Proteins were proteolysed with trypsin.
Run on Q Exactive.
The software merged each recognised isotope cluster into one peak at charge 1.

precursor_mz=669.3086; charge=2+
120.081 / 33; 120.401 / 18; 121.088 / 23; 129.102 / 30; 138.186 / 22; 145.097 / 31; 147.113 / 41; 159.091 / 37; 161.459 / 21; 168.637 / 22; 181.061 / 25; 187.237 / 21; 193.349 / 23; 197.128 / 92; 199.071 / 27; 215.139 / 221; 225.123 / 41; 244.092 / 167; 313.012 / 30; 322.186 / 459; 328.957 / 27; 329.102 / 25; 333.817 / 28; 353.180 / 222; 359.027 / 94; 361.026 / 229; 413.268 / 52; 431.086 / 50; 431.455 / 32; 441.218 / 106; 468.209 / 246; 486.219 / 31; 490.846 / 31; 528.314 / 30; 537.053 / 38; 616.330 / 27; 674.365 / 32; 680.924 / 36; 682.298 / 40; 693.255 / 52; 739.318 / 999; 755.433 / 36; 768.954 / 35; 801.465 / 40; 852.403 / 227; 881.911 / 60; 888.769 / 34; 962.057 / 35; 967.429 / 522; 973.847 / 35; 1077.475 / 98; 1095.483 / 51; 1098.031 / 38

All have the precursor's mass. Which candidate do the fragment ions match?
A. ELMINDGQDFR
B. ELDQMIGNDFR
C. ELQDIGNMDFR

Answer: C, ELQDIGNMDFR.

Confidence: 99%
Peak identities: {"y6": 739.318, "y8": 967.429, "y2": 322.186, "b4-H2O": 468.209, "y7": 852.403, "b3-H2O": 353.180, "a2": 215.139, "int. QD": 244.092, "y9-H2O": 1077.475, "y9": 1095.483, "b2-H2O": 225.123, "y5": 682.298, "imm. F": 120.081, "b4": 486.219}